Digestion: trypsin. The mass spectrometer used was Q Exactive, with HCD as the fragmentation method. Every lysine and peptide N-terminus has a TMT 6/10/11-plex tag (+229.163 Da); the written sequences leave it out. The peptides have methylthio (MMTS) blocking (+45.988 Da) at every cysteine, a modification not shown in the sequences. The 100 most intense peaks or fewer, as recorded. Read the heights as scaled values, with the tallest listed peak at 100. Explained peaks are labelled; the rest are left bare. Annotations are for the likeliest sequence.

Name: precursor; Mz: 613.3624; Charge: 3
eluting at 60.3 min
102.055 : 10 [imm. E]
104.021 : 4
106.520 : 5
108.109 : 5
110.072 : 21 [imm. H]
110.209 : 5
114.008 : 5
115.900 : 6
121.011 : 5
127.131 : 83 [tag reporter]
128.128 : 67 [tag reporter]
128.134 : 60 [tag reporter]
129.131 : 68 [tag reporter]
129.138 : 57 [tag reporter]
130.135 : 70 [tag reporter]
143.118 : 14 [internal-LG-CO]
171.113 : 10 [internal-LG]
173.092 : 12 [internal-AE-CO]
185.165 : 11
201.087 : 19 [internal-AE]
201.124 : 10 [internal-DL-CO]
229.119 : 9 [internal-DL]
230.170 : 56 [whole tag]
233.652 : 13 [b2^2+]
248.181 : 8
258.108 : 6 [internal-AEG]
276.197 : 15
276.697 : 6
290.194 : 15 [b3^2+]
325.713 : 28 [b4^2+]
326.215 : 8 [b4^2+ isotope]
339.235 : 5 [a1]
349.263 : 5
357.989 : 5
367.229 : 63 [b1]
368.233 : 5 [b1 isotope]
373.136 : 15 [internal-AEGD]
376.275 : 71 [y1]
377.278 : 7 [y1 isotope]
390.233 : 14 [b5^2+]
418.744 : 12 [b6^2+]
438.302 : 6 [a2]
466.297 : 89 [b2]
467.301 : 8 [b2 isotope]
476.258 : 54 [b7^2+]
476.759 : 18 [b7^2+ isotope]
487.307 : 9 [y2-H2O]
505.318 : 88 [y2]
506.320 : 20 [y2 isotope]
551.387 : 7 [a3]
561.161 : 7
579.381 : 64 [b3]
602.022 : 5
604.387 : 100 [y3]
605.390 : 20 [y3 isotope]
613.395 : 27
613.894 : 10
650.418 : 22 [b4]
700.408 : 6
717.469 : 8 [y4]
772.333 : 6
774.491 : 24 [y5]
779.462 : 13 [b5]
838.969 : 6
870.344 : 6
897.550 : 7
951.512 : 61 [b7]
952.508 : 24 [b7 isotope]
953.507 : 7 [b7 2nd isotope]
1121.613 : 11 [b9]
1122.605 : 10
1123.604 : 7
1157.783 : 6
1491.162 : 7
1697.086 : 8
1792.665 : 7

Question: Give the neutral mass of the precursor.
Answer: 1837.065 Da. Working: subtract the proton mass 1.00728 from the m/z, then multiply by 3.

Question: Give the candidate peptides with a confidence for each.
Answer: HVIAEGDLGIVEK (prob. 0.90)

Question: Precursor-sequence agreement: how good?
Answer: The error is -3.3 ppm, given a calculated m/z of 613.3644.

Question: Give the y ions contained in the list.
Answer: y1, y2, y3, y4 and y5.